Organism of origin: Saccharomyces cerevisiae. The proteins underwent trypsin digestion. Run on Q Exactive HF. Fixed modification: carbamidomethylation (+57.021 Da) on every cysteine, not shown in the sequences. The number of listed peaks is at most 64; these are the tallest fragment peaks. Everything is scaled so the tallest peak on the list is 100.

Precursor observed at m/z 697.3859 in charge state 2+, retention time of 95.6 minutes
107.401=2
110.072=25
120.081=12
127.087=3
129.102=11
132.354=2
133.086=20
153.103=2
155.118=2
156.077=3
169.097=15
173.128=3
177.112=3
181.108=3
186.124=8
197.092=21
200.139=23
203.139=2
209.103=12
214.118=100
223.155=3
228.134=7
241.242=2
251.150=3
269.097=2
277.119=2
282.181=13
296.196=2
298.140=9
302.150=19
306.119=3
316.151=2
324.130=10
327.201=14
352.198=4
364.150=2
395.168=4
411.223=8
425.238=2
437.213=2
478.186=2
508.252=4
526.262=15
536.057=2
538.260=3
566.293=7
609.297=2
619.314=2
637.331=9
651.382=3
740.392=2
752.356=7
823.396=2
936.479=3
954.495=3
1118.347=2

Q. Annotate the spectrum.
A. {"203.139": "y2", "526.262": "y5", "740.392": "y7", "954.495": "y9", "214.118": "b2", "327.201": "b3", "508.252": "y5-H2O", "936.479": "y9-H2O", "197.092": "b2-NH3", "186.124": "a2", "181.108": "int. HA-CO", "200.139": "int. NI-CO", "209.103": "int. HA", "223.155": "int. LH-CO", "228.134": "int. NI", "251.150": "int. LH", "298.140": "int. DVT-H2O", "316.151": "int. DVT", "324.130": "int. HAD", "352.198": "int. TLH", "395.168": "int. HADA", "437.213": "int. LHAD", "110.072": "imm. H"}

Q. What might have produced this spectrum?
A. VNILDVTLHADAI
ID confidence: 99%

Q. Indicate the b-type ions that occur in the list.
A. b2 and b3.

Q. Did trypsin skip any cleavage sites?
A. Zero missed sites.

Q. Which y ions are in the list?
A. y2, y5, y7 and y9.